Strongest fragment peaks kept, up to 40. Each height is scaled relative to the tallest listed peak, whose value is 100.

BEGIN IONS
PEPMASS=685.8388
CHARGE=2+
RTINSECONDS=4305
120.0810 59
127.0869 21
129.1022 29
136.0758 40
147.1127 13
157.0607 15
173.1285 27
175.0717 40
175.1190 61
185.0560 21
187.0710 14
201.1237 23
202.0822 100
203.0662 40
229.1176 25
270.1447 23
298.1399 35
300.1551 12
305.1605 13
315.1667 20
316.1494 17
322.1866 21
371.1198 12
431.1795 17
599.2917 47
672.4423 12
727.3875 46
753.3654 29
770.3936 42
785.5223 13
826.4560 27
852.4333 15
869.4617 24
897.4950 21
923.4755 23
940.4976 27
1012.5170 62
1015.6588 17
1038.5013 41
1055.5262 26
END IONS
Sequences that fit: {"DSIDAVK[Carbamyl]NYFR": "90%"}
Monoisotopic mass: 1369.6626 Da
Precursor error: +0.3 ppm
Explained intensity: 63%
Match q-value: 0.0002
Observed mass: 1369.663 Da
Interpreted peaks: 120.08 imm(F), 136.08 imm(Y), 173.13 int SI-CO, 175.07 a2+, 175.12 y1+, 185.06 b2-H2O+, 187.07 int DA, 201.12 int SI, 203.07 b2+, 229.12 int ID, 298.14 b3-H2O+, 300.16 int IDA, 305.16 y2-NH3+, 316.15 b3+, 322.19 y2+, 431.18 b4+, 599.29 y4+, 753.37 y5-NH3+, 770.39 y5+, 852.43 y6-NH3+, 869.46 y6+, 923.48 y7-NH3+, 940.50 y7+, 1038.50 y8-NH3+, 1055.53 y8+

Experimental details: Cleaved with trypsin.